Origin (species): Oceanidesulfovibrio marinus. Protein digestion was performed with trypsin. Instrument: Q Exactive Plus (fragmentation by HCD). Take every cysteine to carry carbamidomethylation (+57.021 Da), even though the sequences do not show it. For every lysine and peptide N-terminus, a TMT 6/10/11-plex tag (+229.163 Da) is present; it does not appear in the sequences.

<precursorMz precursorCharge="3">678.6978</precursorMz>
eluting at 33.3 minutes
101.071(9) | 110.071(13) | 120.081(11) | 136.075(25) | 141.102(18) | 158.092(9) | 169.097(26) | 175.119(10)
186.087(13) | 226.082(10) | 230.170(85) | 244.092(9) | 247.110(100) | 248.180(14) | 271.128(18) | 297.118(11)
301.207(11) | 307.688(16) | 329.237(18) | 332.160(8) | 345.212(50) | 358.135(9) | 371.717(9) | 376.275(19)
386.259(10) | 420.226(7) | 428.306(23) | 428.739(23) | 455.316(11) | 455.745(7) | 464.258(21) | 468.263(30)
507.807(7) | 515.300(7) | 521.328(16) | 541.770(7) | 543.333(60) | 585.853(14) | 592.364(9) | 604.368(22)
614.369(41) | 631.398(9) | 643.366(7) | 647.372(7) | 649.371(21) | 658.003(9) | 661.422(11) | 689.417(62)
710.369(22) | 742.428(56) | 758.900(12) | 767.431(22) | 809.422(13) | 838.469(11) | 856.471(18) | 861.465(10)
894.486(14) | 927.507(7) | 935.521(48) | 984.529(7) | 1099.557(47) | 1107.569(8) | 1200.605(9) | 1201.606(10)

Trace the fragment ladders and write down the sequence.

The precursor ion at m/z 678.6978 carries charge 3+, so its neutral mass is 2033.072 Da.

Stepping through the y ions from the C-terminus, beginning from water plus a proton (19.018):
y2 247.110: +228.092 = a gap consistent with D + L/I, or E + V, or M + P, or N + N
y3 604.368: +357.258 = K(+229.16)
y4 767.431: +163.063 = Y
y5 838.469: +71.038 = A
y6 935.521: +97.052 = P
y8 1107.569: +172.048 = a gap consistent with D + G
Whole peptide (MH+) minus the last y ion: 926.51 = an unassigned stretch

For the b series, read from the N-terminus and start from a proton (1.007):
b1 329.237: +328.230 = V with the terminal +229.16
b2 428.306: +99.069 = V
b3 543.333: +115.027 = D
b4 614.369: +71.036 = A
b5 742.428: +128.059 = Q
b6 856.471: +114.043 = N
b7 927.507: +71.036 = A
b8 984.529: +57.022 = G
b9 1099.557: +115.028 = D

Combined: VVDAQNAGDPAYK{228.092}. These steps give only the mass of each gap.

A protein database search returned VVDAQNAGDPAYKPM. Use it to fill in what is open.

228.092 Da is PM, whose residues add up to 228.093.
Calculated mass 2033.066 Da; observed 2033.072 Da.

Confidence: high
Fragment annotation:
101.07,immonium Q
136.08,immonium Y
141.10,internal PA-CO
158.09,internal NA-CO
169.10,internal PA
186.09,internal NA
230.17,whole tag
244.09,internal AGD
247.11,y2
329.24,b1
332.16,internal PAY
358.14,internal NAGD
428.31,b2
455.32,internal KP
468.26,y6²⁺
521.33,internal YK
543.33,b3
592.36,internal AYK
604.37,y3
614.37,b4
689.42,internal PAYK
742.43,b5
767.43,y4
838.47,y5
856.47,b6
894.49,b13²⁺
927.51,b7
935.52,y6
984.53,b8
1099.56,b9
1107.57,y8